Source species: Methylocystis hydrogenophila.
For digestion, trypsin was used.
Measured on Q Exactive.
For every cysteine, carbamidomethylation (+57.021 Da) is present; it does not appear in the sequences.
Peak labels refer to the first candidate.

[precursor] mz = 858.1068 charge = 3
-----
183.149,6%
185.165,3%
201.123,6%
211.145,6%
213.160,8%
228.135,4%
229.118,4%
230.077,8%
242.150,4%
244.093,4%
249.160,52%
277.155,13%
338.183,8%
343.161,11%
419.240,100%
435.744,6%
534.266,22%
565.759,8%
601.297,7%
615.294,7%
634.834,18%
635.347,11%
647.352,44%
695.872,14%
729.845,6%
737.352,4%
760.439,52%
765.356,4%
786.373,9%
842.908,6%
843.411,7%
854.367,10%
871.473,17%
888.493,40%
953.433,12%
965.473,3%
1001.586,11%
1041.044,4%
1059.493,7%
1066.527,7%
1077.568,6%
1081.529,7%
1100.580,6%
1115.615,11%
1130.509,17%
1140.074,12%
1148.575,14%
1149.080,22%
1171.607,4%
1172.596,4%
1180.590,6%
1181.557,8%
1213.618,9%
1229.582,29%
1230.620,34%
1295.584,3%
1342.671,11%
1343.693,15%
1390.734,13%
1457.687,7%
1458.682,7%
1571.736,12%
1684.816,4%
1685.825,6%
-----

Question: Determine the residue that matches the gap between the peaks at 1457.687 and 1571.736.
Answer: Gap 114.049: asparagine (N), residue mass 114.043.

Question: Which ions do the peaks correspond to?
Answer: VI-CO internal at 185.165 | LS internal at 201.123 | VI internal at 213.160 | QV internal at 228.135 | DL internal at 229.118 | DN internal at 230.077 | LQ internal at 242.150 | a2+ at 249.160 | b2+ at 277.155 | LSH internal at 338.183 | IDN internal at 343.161 | y3+ at 419.240 | y7-H2O++ at 435.744 | y4+ at 534.266 | b10++ at 565.759 | b11++ at 615.294 | y5+ at 647.352 | y6+ at 760.439 | b14++ at 786.373 | b15++ at 842.908 | b15++ isotope at 843.411 | y7-NH3+ at 871.473 | y7+ at 888.493 | y8+ at 1001.586 | y9+ at 1115.615 | b10+ at 1130.509 | y20-NH3++ at 1140.074 | y20++ at 1148.575 | y20++ isotope at 1149.080 | y10-NH3+ at 1213.618 | b11+ at 1229.582 | b12+ at 1342.671 | b13+ at 1457.687 | b13+ isotope at 1458.682 | b14+ at 1571.736 | b15+ at 1684.816 | b15+ isotope at 1685.825

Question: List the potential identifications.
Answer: LYSEDLSHGQVIDNLQIIDPFR (confidence 99%)

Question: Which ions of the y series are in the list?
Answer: y3, y4, y5, y6, y7, y8, y9 and y20.

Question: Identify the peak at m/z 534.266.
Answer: What appears at m/z 534.266 is y4+, namely the last 4 residues (DPFR), charge 1+.

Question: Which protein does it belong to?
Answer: Ribonuclease VapC (vapC, A0A3G8M3R1, Methylocystis rosea), residues 115 to 136.

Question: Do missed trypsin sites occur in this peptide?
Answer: No missed sites.